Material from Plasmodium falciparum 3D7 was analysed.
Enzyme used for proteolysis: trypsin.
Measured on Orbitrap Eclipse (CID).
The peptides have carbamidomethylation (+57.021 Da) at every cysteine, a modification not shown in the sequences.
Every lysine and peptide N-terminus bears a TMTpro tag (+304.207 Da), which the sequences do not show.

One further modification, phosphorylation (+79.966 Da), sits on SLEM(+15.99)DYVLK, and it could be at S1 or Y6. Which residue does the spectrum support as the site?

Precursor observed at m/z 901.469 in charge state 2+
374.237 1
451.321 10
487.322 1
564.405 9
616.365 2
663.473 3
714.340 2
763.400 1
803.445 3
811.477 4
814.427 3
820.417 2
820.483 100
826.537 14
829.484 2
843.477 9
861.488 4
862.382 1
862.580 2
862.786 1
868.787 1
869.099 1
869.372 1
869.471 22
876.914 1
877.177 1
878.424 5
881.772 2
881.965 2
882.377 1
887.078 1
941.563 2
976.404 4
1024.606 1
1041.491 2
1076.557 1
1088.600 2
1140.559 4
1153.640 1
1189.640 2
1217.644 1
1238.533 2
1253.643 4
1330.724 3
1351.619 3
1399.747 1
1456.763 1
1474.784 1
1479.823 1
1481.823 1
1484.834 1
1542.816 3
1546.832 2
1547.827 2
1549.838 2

S1 is the modified position, so the peptide reads S(+79.97)LEM(+15.99)DYVLK. ion(s): y4 at 826.537, b5 at 976.404 and y8 at 1330.724 | fits: S1 | does not fit: Y6.

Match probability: 0.99
Peak assignments:
451.321: y1
487.322: b2-H3PO4
564.405: y2
616.365: b3-H3PO4
663.473: y3
714.340: b3
763.400: b4-H3PO4
826.537: y4
869.471: precursor-CH4SO²⁺
878.424: b5-H3PO4
941.563: y5
976.404: b5
1024.606: y6-CH4SO
1041.491: b6-H3PO4
1088.600: y6
1140.559: b7-H3PO4
1153.640: y7-CH4SO
1217.644: y7
1238.533: b7
1253.643: b8-H3PO4
1330.724: y8
1351.619: b8